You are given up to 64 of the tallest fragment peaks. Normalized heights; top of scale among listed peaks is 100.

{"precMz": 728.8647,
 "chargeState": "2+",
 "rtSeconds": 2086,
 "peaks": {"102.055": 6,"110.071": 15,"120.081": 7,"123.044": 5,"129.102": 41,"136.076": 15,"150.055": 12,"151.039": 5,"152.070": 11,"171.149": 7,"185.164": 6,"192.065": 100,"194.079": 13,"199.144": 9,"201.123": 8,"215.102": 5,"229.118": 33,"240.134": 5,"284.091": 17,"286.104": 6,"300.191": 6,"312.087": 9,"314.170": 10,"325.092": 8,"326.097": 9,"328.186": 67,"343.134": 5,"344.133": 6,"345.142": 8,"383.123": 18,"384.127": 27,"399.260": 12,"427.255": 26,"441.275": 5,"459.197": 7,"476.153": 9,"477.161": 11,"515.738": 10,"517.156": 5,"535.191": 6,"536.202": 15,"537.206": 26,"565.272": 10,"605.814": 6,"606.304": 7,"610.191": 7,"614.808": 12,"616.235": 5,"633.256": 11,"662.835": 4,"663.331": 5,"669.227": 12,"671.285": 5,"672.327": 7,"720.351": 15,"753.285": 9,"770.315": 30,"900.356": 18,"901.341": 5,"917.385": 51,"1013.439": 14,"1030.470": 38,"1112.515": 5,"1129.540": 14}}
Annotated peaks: 477.161 (y4+), 633.256 (y5+ +R), 770.315 (y6+ +H), 917.385 (y7+ +F), 459.197 (y7++), 1030.470 (y8+ +I), 515.738 (y8++), 1129.540 (y9+ +V), 565.272 (y9++), 614.808 (y10++ +V), 229.118 (b2+ +LD), 328.186 (b3+ +V), 427.255 (b4+ +V), 605.814 (b10++), 662.835 (b11++ +N), 616.235 (y5-NH3+), 753.285 (y6-NH3+), 900.356 (y7-NH3+), 1013.439 (y8-NH3+), 1112.515 (y9-NH3+), 201.123 (a2+), 300.191 (a3+), 399.260 (a4+), 720.351 (precursor-NH3++), 171.149 (VV-CO internal), 199.144 (VV internal), 215.102 (DV internal), 314.170 (DVV internal), 110.071 (imm. H), 120.081 (imm. F), 663.331 (b11++ M+1)
Candidate: LDVVIFHRDDNN (prob. 0.99)
Elemental formula: C63H97N19O21
Backbone bonds with an ion: 9 of 11
Protein: Allergen Cr-PI (LOC103514781, A0A1S4EI64)
Residues whose order the peaks leave open: L1-D2

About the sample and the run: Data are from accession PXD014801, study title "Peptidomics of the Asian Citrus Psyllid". Biological source: Diaphorina citri. The study develops methods to extract endogenous peptides from the Asian citrus psyllid, the insect vector of the bacteria causing Huanglongbing, and describes its native peptidome with a focus on candidate neuropeptides. Phenol, chloroform/methanol and TCA/acetone extraction methods were compared. These peptides were analyzed without prior protease digestion. These spectra were measured on Orbitrap Fusion Lumos.